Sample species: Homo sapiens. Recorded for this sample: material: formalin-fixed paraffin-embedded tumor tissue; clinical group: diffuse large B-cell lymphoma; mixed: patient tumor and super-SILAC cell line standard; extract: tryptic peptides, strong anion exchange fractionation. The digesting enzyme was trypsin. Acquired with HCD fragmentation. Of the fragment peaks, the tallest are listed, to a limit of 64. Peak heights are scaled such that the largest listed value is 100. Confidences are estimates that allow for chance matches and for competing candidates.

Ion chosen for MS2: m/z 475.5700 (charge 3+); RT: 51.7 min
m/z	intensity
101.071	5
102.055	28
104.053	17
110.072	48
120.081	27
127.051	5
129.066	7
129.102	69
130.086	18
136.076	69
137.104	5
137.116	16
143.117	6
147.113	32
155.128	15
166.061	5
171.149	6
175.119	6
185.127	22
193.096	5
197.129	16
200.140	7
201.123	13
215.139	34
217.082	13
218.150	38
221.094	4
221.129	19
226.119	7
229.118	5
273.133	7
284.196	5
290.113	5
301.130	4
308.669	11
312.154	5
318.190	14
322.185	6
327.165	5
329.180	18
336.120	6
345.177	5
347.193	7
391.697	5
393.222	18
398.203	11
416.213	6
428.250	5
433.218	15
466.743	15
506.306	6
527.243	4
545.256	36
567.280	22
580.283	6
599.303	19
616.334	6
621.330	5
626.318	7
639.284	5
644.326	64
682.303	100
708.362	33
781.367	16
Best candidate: TDKAEVVN[+0.9840]GYEAK (very strong, 99%)
Chemical formula: C61H97N15O24
Error: +3.6 ppm
Backbone bonds with an ion: 10 of 12
Protein: Ankyrin repeat domain-containing protein 13A (ANKRD13A, Q8IZ07)
Position in protein: 255-267
Residues the ladder does not order: T1-D2, G9-Y10
Assignments: {"imm(E)": 102.055, "y1-H2O": 129.102, "y1-NH3": 130.086, "imm(Y)": 136.076, "y1": 147.113, "int(GY-CO)": 193.096, "y2-H2O": 200.140, "y2-NH3": 201.123, "b2": 217.082, "y2": 218.150, "int(GY)": 221.094, "int(EV)": 229.118, "b5++": 273.133, "b3-H2O": 327.165, "y3-H2O": 329.180, "int(N[+0.9840]GY)": 336.120, "b3": 345.177, "y3": 347.193, "b4-H2O": 398.203, "b4": 416.213, "int(KAEV)": 428.250, "b5-H2O": 527.243, "b5": 545.256, "y5": 567.280, "a6": 616.334, "b6-H2O": 626.318, "b6": 644.326, "y6": 682.303, "y7": 781.367}